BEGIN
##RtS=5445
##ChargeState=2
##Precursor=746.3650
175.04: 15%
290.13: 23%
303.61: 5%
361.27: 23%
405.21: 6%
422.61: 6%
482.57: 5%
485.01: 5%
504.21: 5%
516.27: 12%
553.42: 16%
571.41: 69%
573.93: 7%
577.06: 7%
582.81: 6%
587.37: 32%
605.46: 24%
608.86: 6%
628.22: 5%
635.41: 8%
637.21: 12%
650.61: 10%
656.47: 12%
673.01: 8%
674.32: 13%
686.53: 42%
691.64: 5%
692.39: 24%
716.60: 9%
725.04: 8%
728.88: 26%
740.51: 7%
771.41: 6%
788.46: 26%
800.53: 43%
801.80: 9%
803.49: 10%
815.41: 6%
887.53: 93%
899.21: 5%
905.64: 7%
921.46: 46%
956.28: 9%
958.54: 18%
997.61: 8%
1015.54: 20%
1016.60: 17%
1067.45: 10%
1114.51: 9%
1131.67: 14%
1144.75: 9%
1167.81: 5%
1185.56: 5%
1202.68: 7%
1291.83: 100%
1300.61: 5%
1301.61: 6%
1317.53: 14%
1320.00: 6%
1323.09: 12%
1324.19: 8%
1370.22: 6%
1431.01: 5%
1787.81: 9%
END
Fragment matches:
175.04 y1+ +R
290.13 y2+ +D
361.27 y3+ +A
571.41 y5+ +PI
686.53 y6+ +D
800.53 y7+ +N
887.53 y8+ +S
958.54 y9+ +A
1015.54 y10+ +G
1144.75 y11+ +E
1291.83 y12+ +F
605.46 b6+
692.39 b7+ +S
921.46 b9+ +ND
1131.67 b11+ +PI
1202.68 b12+ +A
1317.53 b13+ +D
553.42 y5-H2O+
997.61 y10-H2O+
516.27 b5-H2O+
587.37 b6-H2O+
674.32 b7-H2O+
788.46 b8-H2O+
1114.51 b11-NH3+
1185.56 b12-NH3+
1300.61 b13-NH3+
ID: SIFEGASNDPIADR
Posterior probability: 99%
Other candidates: none close
Mods: none
Monoisotopic mass: 1490.7001 Da
Mass error: +10.3 ppm
Explained intensity: 70%
Backbone bonds with an ion: 11 of 13
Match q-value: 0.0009
Protein: Ion-translocating oxidoreductase complex subunit G (rnfG2, A0A975B7E0)
Taxon: Desulfonema limicola
Measured neutral mass: 1490.715 Da
Residues the ladder does not order: S1-I2, P10-I11

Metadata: Sampled organism(s): Desulfonema limicola str. Jadebusen. Cell pellets lysed in urea/thiourea buffer, reduced, alkylated, trypsin in-solution digest; 1 µg peptides on nanoRSLC trap plus 25 cm C18 column, 240-min gradient, captive spray ESI positive, amaZon speed ETD ion trap, top-20 MS/MS. The peptides come from proteins digested with trypsin. The mass spectrometer used for acquisition was Bruker Daltonics amaZon series. Expect fragment mass errors of up to 0.5 m/z.